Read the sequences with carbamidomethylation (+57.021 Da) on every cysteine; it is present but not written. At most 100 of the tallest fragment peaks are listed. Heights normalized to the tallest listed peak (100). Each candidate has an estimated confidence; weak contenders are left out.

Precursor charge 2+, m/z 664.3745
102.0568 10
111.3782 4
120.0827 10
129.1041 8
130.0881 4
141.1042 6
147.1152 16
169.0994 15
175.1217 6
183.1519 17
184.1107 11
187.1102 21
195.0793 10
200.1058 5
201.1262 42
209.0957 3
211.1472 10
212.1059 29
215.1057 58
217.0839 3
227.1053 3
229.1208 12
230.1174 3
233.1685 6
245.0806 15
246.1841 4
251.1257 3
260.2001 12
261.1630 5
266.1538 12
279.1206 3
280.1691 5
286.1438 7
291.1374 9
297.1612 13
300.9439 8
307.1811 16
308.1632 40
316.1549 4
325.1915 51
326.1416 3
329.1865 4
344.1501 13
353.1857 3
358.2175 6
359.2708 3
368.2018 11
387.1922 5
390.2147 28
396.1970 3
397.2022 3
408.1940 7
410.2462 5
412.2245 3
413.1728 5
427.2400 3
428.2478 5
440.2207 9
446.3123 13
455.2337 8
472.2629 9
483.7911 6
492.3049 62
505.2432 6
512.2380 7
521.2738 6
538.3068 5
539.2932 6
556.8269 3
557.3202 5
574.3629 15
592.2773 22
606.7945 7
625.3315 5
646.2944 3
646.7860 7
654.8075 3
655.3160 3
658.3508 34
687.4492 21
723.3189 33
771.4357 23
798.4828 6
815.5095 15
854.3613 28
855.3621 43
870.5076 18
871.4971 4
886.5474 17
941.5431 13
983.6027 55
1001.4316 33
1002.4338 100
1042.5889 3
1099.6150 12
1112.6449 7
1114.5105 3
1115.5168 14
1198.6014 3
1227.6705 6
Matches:
#1 DIGTAVLPDAEVK (confidence 0.90)
#2 VDEPAQLQSVLK as its M+1 isotope (confidence 0.05)
PTMs: none | Calculated mass: 1326.7031 Da | Precursor error: +23.6 ppm | Order not shown by the fragments: D1-I2, P8-E11
Peaks accounted for (best match): 147.1152 y1 +K, 246.1841 y2 +V, 658.3508 y6, 771.4357 y7 +L, 870.5076 y8 +V, 941.5431 y9 +A, 1042.5889 y10 +T, 1099.6150 y11 +G, 229.1208 b2 +DI, 286.1438 b3 +G, 387.1922 b4 +T, 129.1041 y1-H2O, 130.0881 y1-NH3, 427.2400 y8-NH3++, 440.2207 b5-H2O, 539.2932 b6-H2O, 201.1262 a2, 102.0568 immonium E
Further peaks fit a co-eluting peptide: NPIFMMSDSGAR, charge 2, m/z 663.31; its peaks: 175.1217 y1, 212.1059 b2, 325.1915 b3, 390.2147 y4, 472.2629 b4, 505.2432 y5, 592.2773 y6, 723.3189 y7, 854.3613 y8, 1001.4316 y9, 1114.5105 y10

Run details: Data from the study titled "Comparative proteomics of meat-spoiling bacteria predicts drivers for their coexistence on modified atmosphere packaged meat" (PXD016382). Conditions of this sample: material: bacterial cells; medium: meat simulation medium; time: exponential growth phase. Digested with trypsin. Mass spectrometer: Q Exactive HF-X. Fragmentation method: HCD.